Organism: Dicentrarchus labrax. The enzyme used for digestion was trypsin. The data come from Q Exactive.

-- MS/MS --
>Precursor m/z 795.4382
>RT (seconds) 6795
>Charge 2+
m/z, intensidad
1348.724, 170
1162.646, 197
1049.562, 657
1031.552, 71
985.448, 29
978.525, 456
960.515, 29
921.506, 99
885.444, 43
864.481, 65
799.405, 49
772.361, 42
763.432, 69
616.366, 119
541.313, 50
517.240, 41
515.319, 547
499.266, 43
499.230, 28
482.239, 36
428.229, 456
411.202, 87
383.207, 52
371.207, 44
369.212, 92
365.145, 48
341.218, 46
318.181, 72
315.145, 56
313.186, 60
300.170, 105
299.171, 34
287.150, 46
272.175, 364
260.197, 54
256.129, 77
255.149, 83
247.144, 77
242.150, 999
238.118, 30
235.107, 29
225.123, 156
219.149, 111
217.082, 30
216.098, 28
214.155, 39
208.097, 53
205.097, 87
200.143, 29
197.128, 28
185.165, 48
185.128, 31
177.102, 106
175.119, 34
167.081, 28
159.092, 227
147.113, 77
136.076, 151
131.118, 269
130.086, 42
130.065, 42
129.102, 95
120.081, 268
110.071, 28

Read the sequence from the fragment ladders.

In neutral form, the 2+ precursor at m/z 795.4382 has a mass of 1588.862 Da.

y series, reading in from the C-terminus, initial value water plus a proton (19.018):
y1 147.113: +128.095 = K
y2 260.197: +113.084 = L/I
y 515.319: +255.122 = unidentified residues
y 616.366: +101.047 = T
y 763.432: +147.066 = F
y 864.481: +101.049 = T
y 921.506: +57.025 = G
y 978.525: +57.019 = G
y 1049.562: +71.037 = A
y 1162.646: +113.084 = L/I
y 1348.724: +186.078 = W
Spacing between the final y ion and MH+: 241.15 = a gap consistent with L/I + Q

The b series is read from the N-terminus and starts from a proton (1.007):
b2 242.150: +241.143 = a gap consistent with L/I + Q
b3 428.229: +186.079 = W
b4 541.313: +113.084 = L/I

These singly charged ions give only part of the sequence: [241.143]WLAGGTFT[255.122]LK. L = Leu or Ile.

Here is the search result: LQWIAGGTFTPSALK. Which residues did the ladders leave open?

241.143 = LQ (calculated 241.143)
255.122 = PSA (calculated 255.122)
Whole peptide: calculated 1588.861 Da, measured 1588.862.

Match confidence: near certain, 99%
Peak assignments:
m/z 120.08: imm F
m/z 129.10: y1-18
m/z 130.09: y1-17
m/z 147.11: y1
m/z 159.09: imm W
m/z 185.13: internal IA
m/z 214.16: a2
m/z 216.10: internal GGT
m/z 225.12: b2-17
m/z 238.12: internal PSA-18
m/z 242.15: b2
m/z 256.13: internal PSA
m/z 260.20: y2
m/z 272.18: internal WI-28
m/z 287.15: internal QW-28
m/z 299.17: internal IAGG
m/z 300.17: internal WI
m/z 315.15: internal QW
m/z 369.21: internal PSAL
m/z 371.21: internal WIA
m/z 411.20: b3-17
m/z 428.23: b3
m/z 499.27: internal QWIA
m/z 515.32: y5
m/z 541.31: b4
m/z 616.37: y6
m/z 763.43: y7
m/z 864.48: y8
m/z 921.51: y9
m/z 960.52: y10-18
m/z 978.53: y10
m/z 1031.55: y11-18
m/z 1049.56: y11
m/z 1162.65: y12
m/z 1348.72: y13